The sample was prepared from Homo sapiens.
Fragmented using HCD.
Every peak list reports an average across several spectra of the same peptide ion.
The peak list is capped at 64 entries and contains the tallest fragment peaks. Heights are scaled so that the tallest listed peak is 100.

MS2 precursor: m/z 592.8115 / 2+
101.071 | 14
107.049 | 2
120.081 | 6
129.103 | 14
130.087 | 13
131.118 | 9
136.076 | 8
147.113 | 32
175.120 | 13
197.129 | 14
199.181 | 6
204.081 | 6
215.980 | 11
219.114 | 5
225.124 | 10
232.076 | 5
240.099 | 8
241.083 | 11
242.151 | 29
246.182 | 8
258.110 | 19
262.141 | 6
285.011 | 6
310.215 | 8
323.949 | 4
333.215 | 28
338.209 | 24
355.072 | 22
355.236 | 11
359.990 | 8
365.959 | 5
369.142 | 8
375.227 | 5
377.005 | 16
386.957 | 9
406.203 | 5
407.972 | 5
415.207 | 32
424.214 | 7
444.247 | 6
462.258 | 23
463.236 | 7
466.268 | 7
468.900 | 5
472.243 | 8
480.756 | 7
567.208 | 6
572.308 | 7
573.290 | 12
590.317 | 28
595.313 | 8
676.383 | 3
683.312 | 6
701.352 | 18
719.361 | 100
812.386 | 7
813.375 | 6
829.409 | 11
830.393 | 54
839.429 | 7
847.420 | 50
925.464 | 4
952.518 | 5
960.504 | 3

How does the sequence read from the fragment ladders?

Since the precursor at m/z 592.8115 has charge 2+, its neutral mass is 1183.608 Da.

y series, read from the C-terminus, beginning at water plus a proton (19.018):
y1 147.113: +128.095 = K
y2 246.182: +99.069 = V
y3 333.215: +87.033 = S
y4 462.258: +129.043 = E
y5 590.317: +128.059 = Q
y6 719.361: +129.044 = E
y7 847.420: +128.059 = Q
y8 960.504: +113.084 = L/I
Remaining mass between the last y ion and MH+: 224.11 = unidentified residues

Reading the b ions from the N-terminus, with a proton (1.007) as the start:
b? 225.124: +224.117 = unidentified residues
b? 338.209: +113.085 = L/I
b? 466.268: +128.059 = Q
b? 595.313: +129.045 = E

Together the steps give <gap 224.117>LQEQESVK, with each open stretch written as its mass. Mass does not tell L from I, so L stands for either.

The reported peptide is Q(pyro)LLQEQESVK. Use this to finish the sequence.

The gap of 224.117 is Q(pyro)L, calculated 224.116.
Calculated mass 1183.608 Da; observed 1183.608 Da.

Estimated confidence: 0.99
Peak annotations: y6+ = 719.361; y7-NH3+ = 830.393; y7+ = 847.420; y1+ = 147.113; y7-H2O++ = 415.207; int LQ = 242.151; y3+ = 333.215; y5+ = 590.317; b3+ = 338.209; y4+ = 462.258; int QE = 258.110; y6-H2O+ = 701.352; y1-H2O+ = 129.103; imm(Q) = 101.071; a2+ = 197.129; y1-NH3+ = 130.087; y5-NH3+ = 573.290; int LLQ = 355.236; y7-H2O+ = 829.409; b2+ = 225.124; a3+ = 310.215; y2+ = 246.182; y8-NH3++ = 472.243; b5+ = 595.313; int QE-H2O = 240.099; b4+ = 466.268; y8++ = 480.756; y5-H2O+ = 572.308; y7++ = 424.214; y4-H2O+ = 444.247; y8+ = 960.504